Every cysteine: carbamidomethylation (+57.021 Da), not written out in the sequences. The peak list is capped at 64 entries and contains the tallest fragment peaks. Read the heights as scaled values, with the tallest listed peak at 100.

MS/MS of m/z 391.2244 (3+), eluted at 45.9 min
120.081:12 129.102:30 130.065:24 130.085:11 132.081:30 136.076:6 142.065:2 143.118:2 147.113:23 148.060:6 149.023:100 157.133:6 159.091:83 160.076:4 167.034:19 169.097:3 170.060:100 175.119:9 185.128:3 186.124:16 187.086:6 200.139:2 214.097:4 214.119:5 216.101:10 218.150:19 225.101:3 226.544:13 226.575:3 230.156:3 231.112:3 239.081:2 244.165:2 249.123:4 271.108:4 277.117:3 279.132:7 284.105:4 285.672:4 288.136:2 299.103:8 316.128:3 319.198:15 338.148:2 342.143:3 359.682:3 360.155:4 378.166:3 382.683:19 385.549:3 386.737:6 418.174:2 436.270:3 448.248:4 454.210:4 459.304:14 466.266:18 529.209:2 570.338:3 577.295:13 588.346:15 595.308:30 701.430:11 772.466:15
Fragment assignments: {"y1+": 175.119, "y4+": 459.304, "y4++": 230.156, "y5+": 588.346, "y6+": 701.430, "y7+": 772.466, "y7++": 386.737, "y8++": 436.270, "y5-H2O+": 570.338, "y5-H2O++": 285.672, "b2-NH3+": 284.105, "b4-NH3+": 454.210, "prec-NH3+++": 385.549, "W immonium": 159.091}
Suggested sequence: WNVALEGVKR [99%]
PTMs: none
Chemical formula: C53H86N16O14
Precursor error: +0.4 ppm
Explained intensity: 22%
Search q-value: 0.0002
Taxon: Fervidobacterium changbaicum

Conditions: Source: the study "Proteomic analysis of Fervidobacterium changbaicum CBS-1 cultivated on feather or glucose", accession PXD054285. The material is from Fervidobacterium changbaicum. Conditions of this sample: strain: CBS-1; genome: CP026721. The protease used was trypsin. Spectrometer: Orbitrap Exploris 480.